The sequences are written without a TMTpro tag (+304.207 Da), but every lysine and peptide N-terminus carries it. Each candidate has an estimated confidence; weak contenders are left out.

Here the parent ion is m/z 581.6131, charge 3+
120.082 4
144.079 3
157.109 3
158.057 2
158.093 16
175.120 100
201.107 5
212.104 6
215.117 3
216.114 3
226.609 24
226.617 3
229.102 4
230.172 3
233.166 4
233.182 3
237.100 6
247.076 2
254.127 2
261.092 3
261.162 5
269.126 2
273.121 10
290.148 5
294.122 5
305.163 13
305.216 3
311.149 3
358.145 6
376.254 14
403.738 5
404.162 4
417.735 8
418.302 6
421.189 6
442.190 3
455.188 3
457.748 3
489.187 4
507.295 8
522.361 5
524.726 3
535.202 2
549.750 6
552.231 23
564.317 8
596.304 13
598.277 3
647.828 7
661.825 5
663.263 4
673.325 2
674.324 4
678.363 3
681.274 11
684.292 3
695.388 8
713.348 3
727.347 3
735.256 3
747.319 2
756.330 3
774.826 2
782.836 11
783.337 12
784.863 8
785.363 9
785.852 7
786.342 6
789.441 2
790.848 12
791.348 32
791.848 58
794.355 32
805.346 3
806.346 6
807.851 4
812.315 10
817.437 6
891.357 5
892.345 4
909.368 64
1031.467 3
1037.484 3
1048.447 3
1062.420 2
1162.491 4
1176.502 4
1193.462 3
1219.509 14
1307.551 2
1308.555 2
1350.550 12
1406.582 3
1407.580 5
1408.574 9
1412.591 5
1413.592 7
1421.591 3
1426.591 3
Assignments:
y(1)	175.120
y(2)	290.148
y(3)	421.189
y(4)	552.231
y(5)	681.274
y(6)	812.315
y(7)	909.368
y(7)(2+)	455.188
y(11)(2+)	684.292
b(1)	376.254
b(2)	507.295
b(3)	564.317
b(4)	678.363
b(5)(2+)	417.735
b(8)(2+)	596.304
b(9)(2+)	661.825
b(10)(2+)	727.347
b(11)(2+)	784.863
y(1)-H2O	157.109
y(1)-NH3	158.093
y(2)-NH3	273.121
y(3)-NH3	404.162
y(4)-NH3	535.202
y(5)-H2O	663.263
y(7)-H2O	891.357
y(7)-NH3	892.345
y(8)-NH3	1048.447
y(8)-NH3(2+)	524.726
y(9)-NH3	1162.491
y(10)-NH3	1219.509
y(11)-NH3	1350.550
b(5)-NH3	817.437
b(6)-NH3(2+)	457.748
PM-CO internal	201.107
PM internal	229.102
MD internal	247.076
ME internal	261.092
PME internal	358.145
PMEM internal	489.187
PMEMMD internal	735.256
cleaved tag	305.216
b(11)(2+) 13C	785.363
What it could be: {"AMGNRPMEMMDR": "secure, 99%"}
Elemental formula: C63[13C]7H120N20[15N]2O21S4
Error: +6.8 ppm
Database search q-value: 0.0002

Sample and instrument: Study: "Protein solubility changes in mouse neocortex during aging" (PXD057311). Sample: Mus musculus. The sample: run type: fraction series; material: neocortex; fraction: basic pH fraction 64. Proteins were subjected to digestion with trypsin. The mass spectrometer used was Orbitrap Exploris 480, with HCD as the fragmentation method.